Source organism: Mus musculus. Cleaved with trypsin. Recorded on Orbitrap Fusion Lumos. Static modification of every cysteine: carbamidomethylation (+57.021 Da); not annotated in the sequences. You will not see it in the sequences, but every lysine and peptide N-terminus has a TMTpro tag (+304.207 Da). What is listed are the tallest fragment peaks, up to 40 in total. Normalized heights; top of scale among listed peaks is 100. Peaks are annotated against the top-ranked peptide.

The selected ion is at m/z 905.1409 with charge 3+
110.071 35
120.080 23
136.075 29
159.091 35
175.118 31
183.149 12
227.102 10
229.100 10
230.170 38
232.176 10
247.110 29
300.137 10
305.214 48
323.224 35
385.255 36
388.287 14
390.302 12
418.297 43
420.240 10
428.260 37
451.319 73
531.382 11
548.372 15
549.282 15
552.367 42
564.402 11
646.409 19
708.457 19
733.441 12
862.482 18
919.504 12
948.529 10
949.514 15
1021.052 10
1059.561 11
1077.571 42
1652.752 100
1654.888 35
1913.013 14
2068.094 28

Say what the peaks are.
y1 +K	451.319
y2 +T	552.367
y4 +GV	708.457
b1 +L	418.297
b2 +L	531.382
b3 +D	646.409
b4 +S	733.441
b5 +E	862.482
b6 +S	949.514
b7 +Q	1077.571
y6-H2O	948.529
b7-H2O	1059.561
a1	390.302
imm. W	159.091
cleaved tag	305.214

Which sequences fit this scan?
LLDSESQWLENGAEEGVTK - 0.99

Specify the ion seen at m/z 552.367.
The signal at m/z 552.367 is annotated y2: the last 2 residues (TK), charge 1+.